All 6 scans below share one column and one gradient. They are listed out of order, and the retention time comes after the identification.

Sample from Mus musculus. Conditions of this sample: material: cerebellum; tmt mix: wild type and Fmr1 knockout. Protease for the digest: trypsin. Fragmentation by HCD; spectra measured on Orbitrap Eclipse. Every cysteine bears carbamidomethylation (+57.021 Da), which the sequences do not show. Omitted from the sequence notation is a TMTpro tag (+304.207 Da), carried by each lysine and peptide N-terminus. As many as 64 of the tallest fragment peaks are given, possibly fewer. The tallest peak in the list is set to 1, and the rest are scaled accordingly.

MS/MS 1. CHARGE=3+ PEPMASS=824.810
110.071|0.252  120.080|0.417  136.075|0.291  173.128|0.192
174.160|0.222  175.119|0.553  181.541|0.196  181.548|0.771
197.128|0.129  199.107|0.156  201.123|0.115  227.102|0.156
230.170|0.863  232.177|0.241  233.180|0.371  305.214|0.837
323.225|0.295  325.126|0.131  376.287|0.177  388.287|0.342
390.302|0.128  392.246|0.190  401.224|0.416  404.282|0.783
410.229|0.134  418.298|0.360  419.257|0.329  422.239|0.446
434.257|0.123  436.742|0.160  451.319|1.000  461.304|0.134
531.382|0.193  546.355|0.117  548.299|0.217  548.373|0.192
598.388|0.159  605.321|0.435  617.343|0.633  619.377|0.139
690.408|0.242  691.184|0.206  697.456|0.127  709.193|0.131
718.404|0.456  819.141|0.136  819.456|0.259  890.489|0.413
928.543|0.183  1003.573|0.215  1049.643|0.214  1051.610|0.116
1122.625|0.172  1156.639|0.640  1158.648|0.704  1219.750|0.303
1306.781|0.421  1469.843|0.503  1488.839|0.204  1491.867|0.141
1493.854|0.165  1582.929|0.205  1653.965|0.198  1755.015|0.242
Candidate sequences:
#1 NEGITALYSGLKPTMIR (prob. 99%)
Ions assigned: 175.119 (y1), 617.343 (y5), 1049.643 (y6), 1219.750 (y8), 1306.781 (y9), 1469.843 (y10), 1582.929 (y11), 1653.965 (y12), 1755.015 (y13), 419.257 (b1), 548.299 (b2), 605.321 (b3), 718.404 (b4), 819.456 (b5), 890.489 (b6), 1003.573 (b7), 928.543 (b12²⁺), 690.408 (a4), 136.075 (Imm-Y), 305.214 (whole tag)
RT (min): 52.3

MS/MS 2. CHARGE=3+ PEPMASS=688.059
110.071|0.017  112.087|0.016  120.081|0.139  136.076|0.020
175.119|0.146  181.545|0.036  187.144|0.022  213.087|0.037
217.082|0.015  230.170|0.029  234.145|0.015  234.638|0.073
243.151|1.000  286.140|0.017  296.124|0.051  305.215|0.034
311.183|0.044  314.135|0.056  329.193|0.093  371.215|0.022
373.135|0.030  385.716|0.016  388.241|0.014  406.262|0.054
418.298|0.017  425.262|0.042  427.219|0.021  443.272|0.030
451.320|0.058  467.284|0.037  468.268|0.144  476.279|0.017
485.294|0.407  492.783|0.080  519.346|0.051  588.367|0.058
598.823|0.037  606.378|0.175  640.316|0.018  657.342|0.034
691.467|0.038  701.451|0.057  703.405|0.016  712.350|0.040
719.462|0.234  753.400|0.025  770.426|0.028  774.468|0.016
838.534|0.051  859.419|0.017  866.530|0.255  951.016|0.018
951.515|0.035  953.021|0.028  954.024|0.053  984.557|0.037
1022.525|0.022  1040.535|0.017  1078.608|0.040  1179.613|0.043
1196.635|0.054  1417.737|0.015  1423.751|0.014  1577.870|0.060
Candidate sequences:
#1 TLSLFPDTLLGDPGRR (prob. 99%)
Ions assigned: 175.119 (y1), 388.241 (y3), 485.294 (y4), 243.151 (y4²⁺), 657.342 (y6), 770.426 (y7), 385.716 (y7²⁺), 984.557 (y9), 492.783 (y9²⁺), 1196.635 (y11), 598.823 (y11²⁺), 406.262 (b1), 519.346 (b2), 606.378 (b3), 719.462 (b4), 866.530 (b5), 1078.608 (b7), 1577.870 (b12), 371.215 (y3-NH3), 467.284 (y4-H2O), 468.268 (y4-NH3), 234.638 (y4-NH3²⁺), 640.316 (y6-NH3), 753.400 (y7-NH3), 1179.613 (y11-NH3), 588.367 (b3-H2O), 701.451 (b4-H2O), 691.467 (a4), 838.534 (a5), 213.087 (internal PD), 217.082 (internal DT), 286.140 (internal LGD), 296.124 (internal PDT-H2O), 311.183 (internal PGR), 314.135 (internal PDT), 427.219 (internal PDTL), 112.087 (Imm-R-NH3), 120.081 (Imm-F), 305.215 (whole tag)
RT (min): 57.5

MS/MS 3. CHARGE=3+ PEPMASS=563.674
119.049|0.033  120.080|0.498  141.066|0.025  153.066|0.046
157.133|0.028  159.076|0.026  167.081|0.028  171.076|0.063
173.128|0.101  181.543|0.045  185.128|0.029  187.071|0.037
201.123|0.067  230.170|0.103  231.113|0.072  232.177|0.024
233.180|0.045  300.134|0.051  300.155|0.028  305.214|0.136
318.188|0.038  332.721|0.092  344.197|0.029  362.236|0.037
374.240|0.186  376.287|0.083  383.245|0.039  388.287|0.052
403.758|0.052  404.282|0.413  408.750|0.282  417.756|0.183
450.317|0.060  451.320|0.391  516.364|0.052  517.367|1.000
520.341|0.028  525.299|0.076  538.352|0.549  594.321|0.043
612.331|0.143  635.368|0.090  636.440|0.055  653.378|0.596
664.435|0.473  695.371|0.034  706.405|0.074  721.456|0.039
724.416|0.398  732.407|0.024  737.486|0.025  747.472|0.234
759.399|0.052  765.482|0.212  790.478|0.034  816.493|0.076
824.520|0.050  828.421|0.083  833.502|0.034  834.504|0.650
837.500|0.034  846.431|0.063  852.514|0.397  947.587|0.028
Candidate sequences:
#1 VLFTSLADSK (prob. 99%)
Ions assigned: 451.320 (y1), 538.352 (y2), 653.378 (y3), 724.416 (y4), 837.500 (y5), 404.282 (b1), 517.367 (b2), 664.435 (b3), 765.482 (b4), 852.514 (b5), 520.341 (y2-H2O), 635.368 (y3-H2O), 318.188 (y3-H2O²⁺), 706.405 (y4-H2O), 747.472 (b4-H2O), 834.504 (b5-H2O), 947.587 (b6-H2O), 376.287 (a1), 636.440 (a3), 737.486 (a4), 824.520 (a5), 157.133 (internal LA-CO), 159.076 (internal AD-CO), 173.128 (internal SL-CO), 185.128 (internal LA), 187.071 (internal AD), 201.123 (internal SL), 300.155 (internal LAD), 120.080 (Imm-F), 305.214 (whole tag)
RT (min): 55.0

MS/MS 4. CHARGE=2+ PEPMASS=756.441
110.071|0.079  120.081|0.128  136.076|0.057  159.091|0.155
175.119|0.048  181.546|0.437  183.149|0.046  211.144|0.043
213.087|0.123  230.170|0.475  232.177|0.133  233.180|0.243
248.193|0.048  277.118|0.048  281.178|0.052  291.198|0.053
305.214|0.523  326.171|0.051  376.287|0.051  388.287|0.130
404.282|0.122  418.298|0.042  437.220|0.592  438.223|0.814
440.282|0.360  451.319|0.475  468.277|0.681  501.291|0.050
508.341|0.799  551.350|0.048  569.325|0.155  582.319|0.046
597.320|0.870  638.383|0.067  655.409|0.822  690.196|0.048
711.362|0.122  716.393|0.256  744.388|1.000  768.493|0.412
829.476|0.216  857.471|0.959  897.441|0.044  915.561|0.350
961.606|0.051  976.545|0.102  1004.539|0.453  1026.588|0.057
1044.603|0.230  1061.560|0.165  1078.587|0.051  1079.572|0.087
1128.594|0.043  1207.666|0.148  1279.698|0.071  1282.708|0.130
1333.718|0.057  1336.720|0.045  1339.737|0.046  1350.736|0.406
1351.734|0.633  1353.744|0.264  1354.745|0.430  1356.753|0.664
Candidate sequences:
#1 YEFLFGK (prob. 99%)
Ions assigned: 451.319 (y1), 508.341 (y2), 655.409 (y3), 768.493 (y4), 915.561 (y5), 1044.603 (y6), 468.277 (b1), 597.320 (b2), 744.388 (b3), 857.471 (b4), 1004.539 (b5), 1061.560 (b6), 638.383 (y3-NH3), 1026.588 (y6-H2O), 440.282 (a1), 569.325 (a2), 716.393 (a3), 829.476 (a4), 976.545 (a5), 277.118 (internal EF), 120.081 (Imm-F), 136.076 (Imm-Y), 305.214 (whole tag)
RT (min): 57.6

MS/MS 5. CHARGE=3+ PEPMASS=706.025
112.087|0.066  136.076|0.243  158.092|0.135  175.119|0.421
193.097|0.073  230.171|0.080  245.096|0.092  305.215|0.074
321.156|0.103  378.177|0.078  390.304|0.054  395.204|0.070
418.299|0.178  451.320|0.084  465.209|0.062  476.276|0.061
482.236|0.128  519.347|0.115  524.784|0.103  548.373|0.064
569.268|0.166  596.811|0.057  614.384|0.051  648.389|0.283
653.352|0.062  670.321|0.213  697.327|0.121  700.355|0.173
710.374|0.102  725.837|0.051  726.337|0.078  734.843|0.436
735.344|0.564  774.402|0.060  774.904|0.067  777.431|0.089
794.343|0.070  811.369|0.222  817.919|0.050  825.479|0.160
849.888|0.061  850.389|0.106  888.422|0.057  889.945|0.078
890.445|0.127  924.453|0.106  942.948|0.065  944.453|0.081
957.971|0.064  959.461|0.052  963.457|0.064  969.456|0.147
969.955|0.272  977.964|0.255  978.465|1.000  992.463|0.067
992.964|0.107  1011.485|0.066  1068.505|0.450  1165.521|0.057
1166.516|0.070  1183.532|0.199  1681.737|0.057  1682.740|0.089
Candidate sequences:
#1 LTEERDGSLNQSSGYR (prob. 99%)
Ions assigned: 175.119 (y1), 395.204 (y3), 482.236 (y4), 569.268 (y5), 697.327 (y6), 811.369 (y7), 924.453 (y8), 1011.485 (y9), 1068.505 (y10), 1183.532 (y11), 670.321 (y12²⁺), 734.843 (y13²⁺), 849.888 (y15²⁺), 418.299 (b1), 519.347 (b2), 648.389 (b3), 777.431 (b4), 524.784 (b6²⁺), 596.811 (b8²⁺), 653.352 (b9²⁺), 710.374 (b10²⁺), 774.402 (b11²⁺), 817.919 (b12²⁺), 889.945 (b14²⁺), 158.092 (y1-NH3), 321.156 (y2-NH3), 378.177 (y3-NH3), 465.209 (y4-NH3), 794.343 (y7-NH3), 1165.521 (y11-H2O), 1166.516 (y11-NH3), 725.837 (y13-H2O²⁺), 1681.737 (y15-NH3), 390.304 (a1), 700.355 (precursor-NH3³⁺), 112.087 (Imm-R-NH3), 136.076 (Imm-Y), 305.215 (whole tag), 726.337 (y13-H2O²⁺ iso1), 735.344 (y13²⁺ iso1), 774.904 (b11²⁺ iso1), 850.389 (y15²⁺ iso1), 890.445 (b14²⁺ iso1), 1682.740 (y15-NH3 iso1)
RT (min): 28.9

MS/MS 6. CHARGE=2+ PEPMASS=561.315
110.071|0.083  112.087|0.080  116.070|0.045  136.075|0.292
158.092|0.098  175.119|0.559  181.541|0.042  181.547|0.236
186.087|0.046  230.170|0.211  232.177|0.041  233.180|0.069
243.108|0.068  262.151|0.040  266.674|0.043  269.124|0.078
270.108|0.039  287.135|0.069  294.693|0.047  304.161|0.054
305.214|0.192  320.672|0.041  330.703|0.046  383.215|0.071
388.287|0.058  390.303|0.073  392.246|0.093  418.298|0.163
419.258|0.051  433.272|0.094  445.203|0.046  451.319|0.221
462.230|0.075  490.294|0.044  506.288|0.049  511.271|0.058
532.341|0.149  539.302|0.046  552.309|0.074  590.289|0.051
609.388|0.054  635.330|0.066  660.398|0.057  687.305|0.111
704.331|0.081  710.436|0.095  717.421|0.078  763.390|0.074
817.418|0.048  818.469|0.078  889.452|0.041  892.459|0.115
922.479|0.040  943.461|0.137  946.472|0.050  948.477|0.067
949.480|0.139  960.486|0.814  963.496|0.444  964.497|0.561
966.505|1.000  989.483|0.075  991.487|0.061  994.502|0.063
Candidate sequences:
#1 LNQGTER (prob. 99%)
Ions assigned: 175.119 (y1), 304.161 (y2), 462.230 (y4), 590.289 (y5), 704.331 (y6), 418.298 (b1), 532.341 (b2), 660.398 (b3), 717.421 (b4), 818.469 (b5), 158.092 (y1-NH3), 287.135 (y2-NH3), 445.203 (y4-NH3), 687.305 (y6-NH3), 390.303 (a1), 552.309 (precursor-H2O²⁺), 112.087 (Imm-R-NH3), 305.214 (whole tag)
RT (min): 25.2